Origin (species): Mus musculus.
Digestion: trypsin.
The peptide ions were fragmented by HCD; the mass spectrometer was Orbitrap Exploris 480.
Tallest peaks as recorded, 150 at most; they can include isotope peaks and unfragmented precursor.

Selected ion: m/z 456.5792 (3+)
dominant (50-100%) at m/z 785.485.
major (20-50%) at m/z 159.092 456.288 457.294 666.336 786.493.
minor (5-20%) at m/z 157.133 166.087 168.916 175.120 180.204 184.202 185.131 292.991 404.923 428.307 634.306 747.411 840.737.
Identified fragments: 175.120: y_1, 666.336: y_5, 185.131: b_2, 157.133: a_2, 159.092: immonium W
Peptide: LAALWFPEHQR
Reliability: 0.90
Chemical formula: C65H94N18O15; Monoisotopic mass: 1366.7146 Da; Precursor error: +0.9 ppm; Bond coverage: 3 of 10; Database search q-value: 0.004; Observed mass: 1366.716 Da; Order not shown by the fragments: L1-A2, A3-F6, P7-Q10